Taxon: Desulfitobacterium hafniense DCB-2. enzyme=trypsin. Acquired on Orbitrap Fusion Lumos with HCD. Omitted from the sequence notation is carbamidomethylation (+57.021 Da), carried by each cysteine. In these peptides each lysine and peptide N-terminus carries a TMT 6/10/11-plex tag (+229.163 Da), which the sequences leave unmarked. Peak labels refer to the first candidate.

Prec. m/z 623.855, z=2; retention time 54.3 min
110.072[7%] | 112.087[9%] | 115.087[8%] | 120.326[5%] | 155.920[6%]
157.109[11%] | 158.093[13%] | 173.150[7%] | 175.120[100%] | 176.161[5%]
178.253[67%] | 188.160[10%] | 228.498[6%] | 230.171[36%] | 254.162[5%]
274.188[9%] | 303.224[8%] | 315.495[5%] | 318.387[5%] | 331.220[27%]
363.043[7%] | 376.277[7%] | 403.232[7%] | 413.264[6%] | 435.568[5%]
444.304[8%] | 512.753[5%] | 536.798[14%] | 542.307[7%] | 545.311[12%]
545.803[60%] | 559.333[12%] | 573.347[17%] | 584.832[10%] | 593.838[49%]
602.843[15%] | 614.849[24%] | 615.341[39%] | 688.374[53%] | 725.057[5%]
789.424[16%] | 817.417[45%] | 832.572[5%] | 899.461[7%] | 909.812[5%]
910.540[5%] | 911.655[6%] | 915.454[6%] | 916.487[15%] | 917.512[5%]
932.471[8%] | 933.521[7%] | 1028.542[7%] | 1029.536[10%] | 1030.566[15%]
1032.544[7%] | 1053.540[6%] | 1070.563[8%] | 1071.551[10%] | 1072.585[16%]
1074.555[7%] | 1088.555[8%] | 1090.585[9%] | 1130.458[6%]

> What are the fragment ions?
{"y(1)": 175.12, "y(4)": 559.33, "b(1)": 331.22, "b(2)": 444.30, "b(3)": 573.35, "b(4)": 688.37, "b(5)": 817.42, "b(6)": 916.49, "b(7)": 1072.59, "b(7)++": 536.80, "y(1)-H2O": 157.11, "y(1)-NH3": 158.09, "y(3)-NH3": 413.26, "y(4)-NH3": 542.31, "y(7)-NH3": 899.46, "a(1)": 303.22, "a(5)": 789.42, "parent-H2O++": 614.85, "parent-NH3++": 615.34, "R-NH3 immonium": 112.09, "cleaved tag": 230.17}

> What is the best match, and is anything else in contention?
1) TIEDEVRR (prob. 0.99)